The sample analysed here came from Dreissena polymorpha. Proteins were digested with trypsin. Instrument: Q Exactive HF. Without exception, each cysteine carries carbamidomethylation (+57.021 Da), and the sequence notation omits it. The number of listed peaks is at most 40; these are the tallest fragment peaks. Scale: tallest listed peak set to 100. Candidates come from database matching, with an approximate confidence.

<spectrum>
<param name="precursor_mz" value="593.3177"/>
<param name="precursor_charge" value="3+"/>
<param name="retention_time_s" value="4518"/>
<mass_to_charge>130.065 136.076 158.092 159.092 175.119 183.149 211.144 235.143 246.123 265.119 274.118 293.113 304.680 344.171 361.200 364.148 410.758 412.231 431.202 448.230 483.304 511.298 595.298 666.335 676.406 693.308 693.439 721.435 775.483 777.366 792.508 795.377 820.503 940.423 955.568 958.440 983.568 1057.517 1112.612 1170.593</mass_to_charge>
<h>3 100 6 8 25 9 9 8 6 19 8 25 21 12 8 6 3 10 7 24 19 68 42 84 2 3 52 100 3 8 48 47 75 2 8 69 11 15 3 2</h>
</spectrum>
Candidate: RPTGVPLVYEAFSWR, firm
Precursor mass error: +0.1 ppm; Matched intensity: 98%; Cleavages seen: 11 of 14; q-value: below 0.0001; Source protein: phosphoenolpyruvate carboxykinase (GTP) (DPMN_174514, A0A9D4E6I1); Residues: 458-472; Neutral mass: 1776.931 Da
Annotation: y1 +R 175.119, y2 +W 361.200, y3 +S 448.230, y4 +F 595.298, y5 +A 666.335, y6 +E 795.377, y7 +Y 958.440, y8 +V 1057.517, y9 +L 1170.593, b4 412.231, b5 +V 511.298, b6²⁺ +P 304.680, b7 +L 721.435, b8 +V 820.503, b8²⁺ 410.758, b9 +Y 983.568, b10 +E 1112.612, y1-NH3 158.092, y2-NH3 344.171, y3-NH3 431.202, y6-H2O 777.366, y7-H2O 940.423, a5 483.304, a7 693.439, a8 792.508, a9 955.568, int PL-CO 183.149, int PL 211.144, int SW-CO 246.123, int YE-CO 265.119, int SW 274.118, int YE 293.113, int YEA 364.148, imm(Y) 136.076, imm(W) 159.092